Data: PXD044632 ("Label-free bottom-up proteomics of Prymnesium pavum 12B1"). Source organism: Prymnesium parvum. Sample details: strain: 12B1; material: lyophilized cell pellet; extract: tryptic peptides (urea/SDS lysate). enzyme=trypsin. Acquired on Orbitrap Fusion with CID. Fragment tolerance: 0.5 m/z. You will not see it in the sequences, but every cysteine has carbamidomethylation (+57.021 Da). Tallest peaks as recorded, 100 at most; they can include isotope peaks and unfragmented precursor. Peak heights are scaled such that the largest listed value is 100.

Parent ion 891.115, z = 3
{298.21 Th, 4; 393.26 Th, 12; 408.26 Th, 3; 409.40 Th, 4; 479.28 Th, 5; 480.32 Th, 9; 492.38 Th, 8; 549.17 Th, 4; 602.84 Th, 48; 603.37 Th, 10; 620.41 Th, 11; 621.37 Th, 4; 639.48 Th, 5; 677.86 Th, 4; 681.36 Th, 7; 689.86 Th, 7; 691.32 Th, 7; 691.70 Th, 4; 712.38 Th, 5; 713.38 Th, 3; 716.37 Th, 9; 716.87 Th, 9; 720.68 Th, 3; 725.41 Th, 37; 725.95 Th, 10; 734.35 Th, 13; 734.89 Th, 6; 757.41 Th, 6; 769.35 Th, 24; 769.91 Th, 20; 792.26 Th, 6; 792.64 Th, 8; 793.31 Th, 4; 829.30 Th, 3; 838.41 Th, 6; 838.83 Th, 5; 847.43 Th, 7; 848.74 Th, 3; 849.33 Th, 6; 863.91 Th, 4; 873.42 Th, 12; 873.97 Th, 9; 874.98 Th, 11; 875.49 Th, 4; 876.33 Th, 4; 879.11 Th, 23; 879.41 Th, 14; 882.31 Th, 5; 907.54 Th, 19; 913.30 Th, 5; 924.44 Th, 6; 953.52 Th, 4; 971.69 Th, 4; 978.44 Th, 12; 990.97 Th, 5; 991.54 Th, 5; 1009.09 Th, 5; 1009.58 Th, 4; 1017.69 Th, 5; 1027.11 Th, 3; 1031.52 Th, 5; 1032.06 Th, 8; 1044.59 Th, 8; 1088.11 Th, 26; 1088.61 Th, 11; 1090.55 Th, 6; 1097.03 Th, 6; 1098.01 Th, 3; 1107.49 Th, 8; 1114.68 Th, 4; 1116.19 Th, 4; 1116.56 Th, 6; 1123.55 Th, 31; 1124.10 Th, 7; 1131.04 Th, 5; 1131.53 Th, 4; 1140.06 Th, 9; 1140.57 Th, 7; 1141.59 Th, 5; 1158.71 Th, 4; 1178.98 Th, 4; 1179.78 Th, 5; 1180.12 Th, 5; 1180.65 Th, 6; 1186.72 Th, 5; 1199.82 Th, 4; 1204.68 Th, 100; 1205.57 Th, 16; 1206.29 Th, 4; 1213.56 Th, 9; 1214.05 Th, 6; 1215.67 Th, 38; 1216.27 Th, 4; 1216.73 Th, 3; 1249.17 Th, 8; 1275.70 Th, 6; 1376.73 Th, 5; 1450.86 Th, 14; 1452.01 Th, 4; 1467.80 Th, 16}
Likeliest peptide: QIALASFDQAIHTAPEADTAQVFAR 99%
Calculated monoisotopic mass: 2670.3402 Da
Bond coverage: 17 of 24
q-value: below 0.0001
Source protein: Peptidase M3A/M3B catalytic domain-containing protein (AB1Y20_023478, A0AB34JGU1)
Residues: 586-610
Observed mass: 2670.323 Da
Residues whose order the peaks leave open: Q1-I2, F7-I11, D18-A20
Peaks accounted for: 393.26: y3+, 408.26: b4-H2O+, 480.32: b5-NH3+, 492.38: y4+, 602.84: y11++, 620.41: y5+, 621.37: y5+ isotope, 725.41: b14-H2O++ or y20+++, 734.35: b14++, 757.41: y14++, 847.43: b16++, 873.97: b17-H2O++, 907.54: y8+, 978.44: y9+, 1044.59: y19++, 1088.11: y20++, 1107.49: y10+, 1123.55: y21++, 1140.06: b22++, 1158.71: b11+, 1180.12: y22++, 1204.68: y11+, 1205.57: y11+ isotope, 1213.56: b23++, 1215.67: y23++, 1249.17: b24++, 1275.70: y12+, 1376.73: y13+, 1467.80: b14+